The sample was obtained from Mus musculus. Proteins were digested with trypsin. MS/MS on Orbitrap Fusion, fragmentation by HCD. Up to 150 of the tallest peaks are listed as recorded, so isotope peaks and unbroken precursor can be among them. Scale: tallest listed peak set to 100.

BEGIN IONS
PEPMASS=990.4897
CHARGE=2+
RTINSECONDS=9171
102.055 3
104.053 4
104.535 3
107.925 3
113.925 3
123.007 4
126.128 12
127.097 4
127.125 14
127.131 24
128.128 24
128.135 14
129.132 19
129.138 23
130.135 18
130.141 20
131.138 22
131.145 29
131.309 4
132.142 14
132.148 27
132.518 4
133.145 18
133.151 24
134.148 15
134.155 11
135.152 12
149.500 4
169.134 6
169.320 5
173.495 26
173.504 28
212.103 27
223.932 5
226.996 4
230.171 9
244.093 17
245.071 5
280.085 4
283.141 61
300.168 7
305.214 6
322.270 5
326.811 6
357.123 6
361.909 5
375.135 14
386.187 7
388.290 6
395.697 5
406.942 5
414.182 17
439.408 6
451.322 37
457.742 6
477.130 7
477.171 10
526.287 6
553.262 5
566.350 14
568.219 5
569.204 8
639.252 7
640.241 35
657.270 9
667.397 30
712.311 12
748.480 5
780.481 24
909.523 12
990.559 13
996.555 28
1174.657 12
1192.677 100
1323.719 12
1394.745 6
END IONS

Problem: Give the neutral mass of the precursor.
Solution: Neutral mass: 1978.965 Da; formula: (m/z − 1.00728) × 2.

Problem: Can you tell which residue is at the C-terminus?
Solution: Lysine, symbol K.

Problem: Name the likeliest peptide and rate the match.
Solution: QDMPNAMPVSELTDK[TMTpro]
Confidence: almost certain

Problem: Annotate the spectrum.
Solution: 451.322: y(1), 566.350: y(2), 667.397: y(3), 780.481: y(4), 909.523: y(5), 996.555: y(6), 1192.677: y(8), 1323.719: y(9), 1394.745: y(10), 244.093: b(2), 375.135: b(3), 657.270: b(6), 1174.657: y(8)-H2O, 357.123: b(3)-H2O, 568.219: b(5)-H2O, 569.204: b(5)-NH3, 639.252: b(6)-H2O, 640.241: b(6)-NH3, 212.103: int(PN), 283.141: int(PNA), 414.182: int(MPNA), 526.287: int(PVSEL), 102.055: immonium E, 104.053: immonium M, 305.214: whole tag, 126.128: reporter, 127.125: reporter, 127.131: reporter, 128.128: reporter, 128.135: reporter, 129.132: reporter, 129.138: reporter, 130.135: reporter, 130.141: reporter, 131.138: reporter, 131.145: reporter, 132.142: reporter, 132.148: reporter, 133.145: reporter, 133.151: reporter, 134.148: reporter, 134.155: reporter, 135.152: reporter